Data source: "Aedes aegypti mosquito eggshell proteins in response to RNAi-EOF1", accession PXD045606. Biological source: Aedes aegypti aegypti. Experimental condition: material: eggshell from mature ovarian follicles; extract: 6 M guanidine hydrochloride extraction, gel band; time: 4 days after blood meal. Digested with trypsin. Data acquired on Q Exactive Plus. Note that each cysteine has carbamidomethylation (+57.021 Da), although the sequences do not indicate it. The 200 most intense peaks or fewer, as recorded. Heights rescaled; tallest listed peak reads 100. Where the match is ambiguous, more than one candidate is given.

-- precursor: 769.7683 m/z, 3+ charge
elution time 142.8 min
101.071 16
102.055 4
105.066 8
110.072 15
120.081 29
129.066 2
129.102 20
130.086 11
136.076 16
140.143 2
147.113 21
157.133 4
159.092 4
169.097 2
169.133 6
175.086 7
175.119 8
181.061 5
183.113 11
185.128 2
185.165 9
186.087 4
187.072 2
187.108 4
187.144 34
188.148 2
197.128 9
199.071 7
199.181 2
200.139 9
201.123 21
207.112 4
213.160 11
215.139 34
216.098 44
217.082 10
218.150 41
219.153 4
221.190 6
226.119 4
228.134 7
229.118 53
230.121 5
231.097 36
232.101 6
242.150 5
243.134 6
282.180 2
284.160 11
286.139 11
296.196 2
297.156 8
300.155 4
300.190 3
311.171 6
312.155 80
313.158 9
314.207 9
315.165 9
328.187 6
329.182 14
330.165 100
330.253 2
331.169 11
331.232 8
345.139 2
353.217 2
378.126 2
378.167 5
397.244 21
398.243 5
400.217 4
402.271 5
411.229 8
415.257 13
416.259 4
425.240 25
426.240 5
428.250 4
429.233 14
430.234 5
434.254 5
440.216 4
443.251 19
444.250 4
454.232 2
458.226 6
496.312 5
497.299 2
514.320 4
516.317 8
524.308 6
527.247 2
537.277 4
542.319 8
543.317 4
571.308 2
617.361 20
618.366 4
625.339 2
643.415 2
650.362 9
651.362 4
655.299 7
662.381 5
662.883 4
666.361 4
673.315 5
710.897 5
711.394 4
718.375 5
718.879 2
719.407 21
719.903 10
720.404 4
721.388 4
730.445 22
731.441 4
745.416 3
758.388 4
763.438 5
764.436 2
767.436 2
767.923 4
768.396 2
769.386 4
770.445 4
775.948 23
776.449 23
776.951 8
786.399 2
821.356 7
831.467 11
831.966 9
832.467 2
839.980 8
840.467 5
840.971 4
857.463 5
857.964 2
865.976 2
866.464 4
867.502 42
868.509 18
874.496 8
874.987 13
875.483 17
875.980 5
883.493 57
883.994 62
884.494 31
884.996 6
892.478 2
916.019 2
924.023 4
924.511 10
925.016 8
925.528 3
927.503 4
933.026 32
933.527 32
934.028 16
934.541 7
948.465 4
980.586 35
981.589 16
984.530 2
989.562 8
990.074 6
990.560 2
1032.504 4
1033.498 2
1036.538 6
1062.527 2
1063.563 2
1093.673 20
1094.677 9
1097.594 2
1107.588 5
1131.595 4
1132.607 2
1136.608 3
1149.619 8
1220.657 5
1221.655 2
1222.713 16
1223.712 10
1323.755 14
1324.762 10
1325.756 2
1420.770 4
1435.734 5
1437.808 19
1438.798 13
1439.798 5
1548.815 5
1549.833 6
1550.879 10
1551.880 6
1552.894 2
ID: LDTLVSQLNTEILHLTNAIAK (prob. 99%)
Mods: none; Elemental formula: C102H175N27O33; Calculated monoisotopic mass: 2306.2846 Da; Precursor error: -0.6 ppm; Backbone bonds with an ion: 19 of 20; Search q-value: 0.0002; Observed mass: 2306.283 Da; Residues the ladder does not order: L1-D2
Fragment annotation: 147.113 is y1, 218.150 is y2, 331.232 is y3, 402.271 is y4, 516.317 is y5, 617.361 is y6, 730.445 is y7, 867.502 is y8, 434.254 is y8++, 980.586 is y9, 1093.673 is y10, 1222.713 is y11, 1323.755 is y12, 662.381 is y12++, 1437.808 is y13, 719.407 is y13++, 1550.879 is y14, 775.948 is y14++, 839.980 is y15++, 883.493 is y16++, 933.026 is y17++, 989.562 is y18++, 229.118 is b2, 330.165 is b3, 443.251 is b4, 542.319 is b5, 984.530 is b9, 129.102 is y1-H2O, 130.086 is y1-NH3, 200.139 is y2-H2O, 314.207 is y3-NH3, 1420.770 is y13-NH3, 710.897 is y13-NH3++, 767.436 is y14-NH3++, 831.467 is y15-NH3++, 874.496 is y16-H2O++, 874.987 is y16-NH3++, 924.023 is y17-H2O++, 924.511 is y17-NH3++, 312.155 is b3-H2O, 425.240 is b4-H2O, 524.308 is b5-H2O, 201.123 is a2, 415.257 is a4, 514.320 is a5, 157.133 is internal-AI-CO, 169.097 is internal-VS-H2O, 185.128 is internal-AI, 185.165 is internal-LV-CO, 186.087 is internal-NA, 187.108 is internal-VS, 187.144 is internal-TL-CO, 197.128 is internal-TL-H2O, 199.071 is internal-DT-H2O, 213.160 is internal-LV, 215.139 is internal-TL, 216.098 is internal-SQ, 217.082 is internal-DT, 228.134 is internal-LN, 231.097 is internal-TE, 242.150 is internal-QL, 243.134 is internal-EI, 282.180 is internal-LVS-H2O, 297.156 is internal-VSQ-H2O, 300.190 is internal-LVS, 311.171 is internal-SQL-H2O, 315.165 is internal-VSQ, 329.182 is internal-SQL, 345.139 is internal-NTE, 400.217 is internal-LTNA, 428.250 is internal-LVSQ, 429.233 is internal-DTLV, 458.226 is internal-LNTE, 101.071 is immonium Q, 102.055 is immonium E, 110.072 is immonium H, 188.148 is internal-TL-CO M+1, 219.153 is y2 M+1, 230.121 is b2 M+1, 232.101 is internal-TE M+1, 313.158 is b3-H2O M+1, 331.169 is b3 M+1, 416.259 is a4 M+1, 426.240 is b4-H2O M+1, 430.234 is internal-DTLV M+1, 543.317 is b5 M+1, 618.366 is y6 M+1, 662.883 is y12++ M+1, 711.394 is y13-NH3++ M+1, 719.903 is y13++ M+1, 720.404 is y13++ M+2, 731.441 is y7 M+1, 776.449 is y14++ M+1, 776.951 is y14++ M+2, 831.966 is y15-NH3++ M+1, 832.467 is y15-NH3++ M+2, 868.509 is y8 M+1, 875.483 is y16-NH3++ M+1, 875.980 is y16-NH3++ M+2, 883.994 is y16++ M+1, 884.494 is y16++ M+2, 884.996 is y16++ M+3, 925.016 is y17-NH3++ M+1, 933.527 is y17++ M+1, 934.028 is y17++ M+2, 981.589 is y9 M+1, 1094.677 is y10 M+1, 1223.712 is y11 M+1, 1324.762 is y12 M+1, 1325.756 is y12 M+2, 1551.880 is y14 M+1, 1552.894 is y14 M+2